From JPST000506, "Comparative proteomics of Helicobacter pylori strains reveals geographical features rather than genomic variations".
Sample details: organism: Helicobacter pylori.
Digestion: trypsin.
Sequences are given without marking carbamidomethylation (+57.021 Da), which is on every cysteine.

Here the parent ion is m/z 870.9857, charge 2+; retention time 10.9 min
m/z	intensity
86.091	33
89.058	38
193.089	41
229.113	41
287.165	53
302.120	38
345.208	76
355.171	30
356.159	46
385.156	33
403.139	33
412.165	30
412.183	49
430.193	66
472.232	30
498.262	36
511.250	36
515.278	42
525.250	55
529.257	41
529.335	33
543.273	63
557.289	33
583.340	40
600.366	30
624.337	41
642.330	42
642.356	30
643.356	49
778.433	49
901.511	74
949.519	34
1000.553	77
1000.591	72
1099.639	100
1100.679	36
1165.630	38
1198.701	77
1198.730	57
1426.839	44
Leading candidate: SGGIDLVVVDSVAALTPK
Estimated probability: 0.99
Mass error: -5.8 ppm
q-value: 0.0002
Precursor neutral mass: 1739.957 Da
Residues whose order the peaks leave open: S1-I4, D10-V12, A14-L15, T16-K18
Labelled peaks:
345.208: y3
412.183: b5-H2O
430.193: b5
529.335: y5
543.273: b6
583.340: y6-NH3
600.366: y6
624.337: b7-H2O
642.356: b7
901.511: y9
1000.553: y10
1099.639: y11
1198.701: y12
1426.839: y14